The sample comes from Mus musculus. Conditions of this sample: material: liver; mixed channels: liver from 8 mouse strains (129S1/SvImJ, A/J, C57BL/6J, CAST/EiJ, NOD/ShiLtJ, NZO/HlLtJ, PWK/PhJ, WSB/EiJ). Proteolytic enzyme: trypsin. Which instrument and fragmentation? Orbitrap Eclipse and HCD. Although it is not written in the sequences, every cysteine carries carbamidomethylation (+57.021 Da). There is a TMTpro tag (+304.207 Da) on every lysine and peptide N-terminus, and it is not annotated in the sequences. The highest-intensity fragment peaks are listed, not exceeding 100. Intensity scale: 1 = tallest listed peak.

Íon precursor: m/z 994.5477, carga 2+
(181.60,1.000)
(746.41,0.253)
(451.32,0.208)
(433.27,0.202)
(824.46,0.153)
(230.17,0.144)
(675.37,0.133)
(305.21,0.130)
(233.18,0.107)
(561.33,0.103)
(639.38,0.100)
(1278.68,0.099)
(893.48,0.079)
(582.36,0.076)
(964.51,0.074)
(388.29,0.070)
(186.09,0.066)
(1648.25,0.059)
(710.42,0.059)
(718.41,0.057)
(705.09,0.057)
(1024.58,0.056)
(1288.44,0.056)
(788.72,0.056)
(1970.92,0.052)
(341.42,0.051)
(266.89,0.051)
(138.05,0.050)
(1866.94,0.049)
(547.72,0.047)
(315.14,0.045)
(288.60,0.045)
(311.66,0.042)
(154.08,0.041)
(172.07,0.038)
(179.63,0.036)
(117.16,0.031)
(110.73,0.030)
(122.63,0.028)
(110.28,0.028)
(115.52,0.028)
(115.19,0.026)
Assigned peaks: 746.41 b4, 451.32 y1, 433.27 b1, 824.46 y5, 675.37 b3, 305.21 tag ion, 561.33 b2, 639.38 y3, 1278.68 b9, 893.48 b5, 582.36 y2, 964.51 b6, 710.42 y4, 718.41 a4, 1024.58 y7
Hits:
  QQNAFATVNAGMK [99%]
Monoisotopic mass: 1987.0806 Da
Precursor error: +0.1 ppm
Bonds covered: 11 of 12
Protein: Aldehyde oxidase 3 (Aox3, G3X982)
Precursor neutral mass: 1987.081 Da
Residues the ladder does not order: T7-V8